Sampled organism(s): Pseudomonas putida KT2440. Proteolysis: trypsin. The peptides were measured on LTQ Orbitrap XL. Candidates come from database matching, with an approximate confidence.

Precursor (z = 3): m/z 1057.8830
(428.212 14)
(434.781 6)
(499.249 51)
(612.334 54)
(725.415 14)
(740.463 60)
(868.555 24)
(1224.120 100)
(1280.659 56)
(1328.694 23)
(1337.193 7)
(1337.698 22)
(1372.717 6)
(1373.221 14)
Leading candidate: AGDIAALIGMKDVTTGDTLC[+57.0215]NADKPIILER - 0.60
Annotated peaks:
* 428.21 = b5
* 434.78 = y7++
* 499.25 = b6
* 612.33 = b7
* 725.42 = b8
* 740.46 = y6
* 868.56 = y7
* 1224.12 = y22++
* 1280.66 = y23++
* 1328.69 = y11
* 1337.19 = y24++
* 1372.72 = y25++
* 1373.22 = y25++ iso1